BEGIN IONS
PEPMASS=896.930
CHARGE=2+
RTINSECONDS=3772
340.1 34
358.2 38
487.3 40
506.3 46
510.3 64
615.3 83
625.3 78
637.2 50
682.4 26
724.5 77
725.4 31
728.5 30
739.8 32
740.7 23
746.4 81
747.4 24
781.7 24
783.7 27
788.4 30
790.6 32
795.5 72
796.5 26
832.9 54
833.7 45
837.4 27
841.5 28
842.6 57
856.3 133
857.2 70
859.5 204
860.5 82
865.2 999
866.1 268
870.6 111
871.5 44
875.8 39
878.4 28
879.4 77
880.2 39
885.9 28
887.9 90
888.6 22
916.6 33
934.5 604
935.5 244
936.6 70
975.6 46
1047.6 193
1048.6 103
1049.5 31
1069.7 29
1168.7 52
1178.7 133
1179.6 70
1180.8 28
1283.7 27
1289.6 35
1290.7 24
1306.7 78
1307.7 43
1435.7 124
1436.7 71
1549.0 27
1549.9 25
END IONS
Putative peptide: M(ox)PIEQMLPIVDTM(ox)DK
Conf.: confident, 99%
Close rivals: none found
PTMs: oxidation on M1 and oxidation on M13
Monoisotopic mass: 1791.8457 Da
Matched intensity: 54%
Protein: Oxaloacetate decarboxylase, alpha subunit (SAMN02745229_02299, A0A1M5ZJA4)
Position in protein: 28-42
Organism: Butyrivibrio fibrisolvens
Fragment assignments: 358.2: b3+; 487.3: b4+; 510.3: y4+; 615.3: b5+; 625.3: y5+; 724.5: y6+; 725.4: y6+ isotope; 728.5: b6-H2O+; 746.4: b6+; 747.4: b6+ isotope; 837.4: y7+; 841.5: b7-H2O+; 842.6: b7-NH3+; 859.5: b7+; 860.5: b7+ isotope; 887.9: p-H2O++; 916.6: y8-H2O+; 934.5: y8+; 935.5: y8+ isotope; 1047.6: y9+; 1048.6: y9+ isotope; 1069.7: b9+; 1168.7: b10+; 1178.7: y10+; 1179.6: y10+ isotope; 1283.7: b11+; 1289.6: y11-NH3+; 1290.7: y11-NH3+ isotope; 1306.7: y11+; 1307.7: y11+ isotope; 1435.7: y12+; 1436.7: y12+ isotope; 1549.0: y13+; 1549.9: y13+ isotope

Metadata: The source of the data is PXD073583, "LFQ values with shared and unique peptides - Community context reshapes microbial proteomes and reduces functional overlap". Experimental condition: medium: YCFA medium. Proteolysis was carried out with trypsin. How were the ions fragmented? By CID. Low-resolution MS/MS; allow 0.5 m/z on fragment masses.